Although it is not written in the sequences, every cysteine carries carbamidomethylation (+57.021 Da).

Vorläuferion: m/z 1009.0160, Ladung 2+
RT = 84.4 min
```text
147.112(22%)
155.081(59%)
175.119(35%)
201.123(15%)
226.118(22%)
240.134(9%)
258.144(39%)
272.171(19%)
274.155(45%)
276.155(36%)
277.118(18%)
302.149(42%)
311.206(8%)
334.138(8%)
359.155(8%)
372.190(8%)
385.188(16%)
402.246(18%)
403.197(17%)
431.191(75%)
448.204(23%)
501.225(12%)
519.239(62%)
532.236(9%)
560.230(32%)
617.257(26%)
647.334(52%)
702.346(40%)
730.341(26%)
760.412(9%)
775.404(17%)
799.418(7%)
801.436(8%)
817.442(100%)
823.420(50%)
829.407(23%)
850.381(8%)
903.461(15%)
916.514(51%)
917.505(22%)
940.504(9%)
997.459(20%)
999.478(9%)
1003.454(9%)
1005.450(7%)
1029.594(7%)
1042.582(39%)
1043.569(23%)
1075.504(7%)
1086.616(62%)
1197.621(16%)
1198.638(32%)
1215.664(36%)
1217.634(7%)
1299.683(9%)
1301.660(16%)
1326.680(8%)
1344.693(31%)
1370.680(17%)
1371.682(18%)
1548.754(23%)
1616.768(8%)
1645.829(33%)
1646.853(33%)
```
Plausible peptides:
- [Gln->pyro-Glu]-QFIPGFEEGLVGLKAGDEK (near certain)
Mods: cyclisation to pyroglutamate on the N-terminus
Precursor error: -1.5 ppm
Cleavages seen: 13 of 18
Residues the ladder does not order: Q1-I3, P4-F6, G16-D17
Matched peaks: 147.112 = y1, 276.155 = y2, 448.204 = y4, 519.239 = y5, 647.334 = y6, 760.412 = y7, 817.442 = y8, 916.514 = y9, 1029.594 = y10, 1086.616 = y11, 1215.664 = y12, 1344.693 = y13, 1645.829 = y16, 823.420 = y16²⁺, 372.190 = b3, 1370.680 = b13, 258.144 = y2-H2O, 501.225 = y5-H2O, 799.418 = y8-H2O, 1198.638 = y12-NH3, 1326.680 = y13-H2O, 155.081 = int(PG), 277.118 = int(FE), 302.149 = int(PGF), 334.138 = int(GFE), 431.191 = int(PGFE), 560.230 = int(PGFEE), 617.257 = int(PGFEEG), 1371.682 = b13+i

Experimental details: Biological source: Hyphomicrobium sp. MC8b. Recorded for this sample: strain: MC8b; material: cells; medium: mineral minimal medium; time: exponential phase; genome: PRJEB40967. The digesting enzyme was trypsin. Spectra were acquired on Q Exactive HF.